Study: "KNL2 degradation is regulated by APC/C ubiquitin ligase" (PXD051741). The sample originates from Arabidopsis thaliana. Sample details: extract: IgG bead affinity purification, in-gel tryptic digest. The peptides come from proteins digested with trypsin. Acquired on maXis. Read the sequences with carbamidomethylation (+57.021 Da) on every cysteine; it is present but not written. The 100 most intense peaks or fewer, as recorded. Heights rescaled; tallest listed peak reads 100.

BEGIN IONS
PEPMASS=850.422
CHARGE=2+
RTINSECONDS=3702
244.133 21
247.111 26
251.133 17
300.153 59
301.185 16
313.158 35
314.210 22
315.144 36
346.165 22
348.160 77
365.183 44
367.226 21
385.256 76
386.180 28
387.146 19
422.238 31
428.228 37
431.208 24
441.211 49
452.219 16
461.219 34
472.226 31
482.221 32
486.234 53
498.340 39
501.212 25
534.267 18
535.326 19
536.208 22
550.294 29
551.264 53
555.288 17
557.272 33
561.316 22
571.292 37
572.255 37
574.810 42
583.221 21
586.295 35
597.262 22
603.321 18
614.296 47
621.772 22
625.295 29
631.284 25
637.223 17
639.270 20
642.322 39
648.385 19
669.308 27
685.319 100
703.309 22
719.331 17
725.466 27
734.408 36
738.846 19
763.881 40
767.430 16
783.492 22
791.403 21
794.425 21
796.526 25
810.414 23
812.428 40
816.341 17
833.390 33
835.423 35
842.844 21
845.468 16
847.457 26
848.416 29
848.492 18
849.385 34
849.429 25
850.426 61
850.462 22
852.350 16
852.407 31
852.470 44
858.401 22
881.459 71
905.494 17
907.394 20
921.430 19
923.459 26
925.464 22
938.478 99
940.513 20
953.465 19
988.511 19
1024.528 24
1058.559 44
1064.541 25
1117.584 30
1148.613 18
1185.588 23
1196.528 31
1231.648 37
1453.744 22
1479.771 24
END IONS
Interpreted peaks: [(247.111, "y2"), (348.160, "y3"), (472.226, "b4"), (571.292, "b5"), (625.295, "b6-NH3"), (642.322, "b6"), (810.414, "b8"), (850.426, "prec²⁺"), (881.459, "b9"), (938.478, "b10"), (1148.613, "b12"), (1453.744, "b15")]
Ranked matches:
- M[+15.9949]PQVVAPAAGPIGFTPM [90%]
Modifications: oxidation on M1 | Elemental formula: C77H122N18O21S2 | Theoretical neutral mass: 1698.8473 Da | Matched intensity: 18% | Bonds covered: 9 of 16 | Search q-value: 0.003 | Termini: one end was not made by the enzyme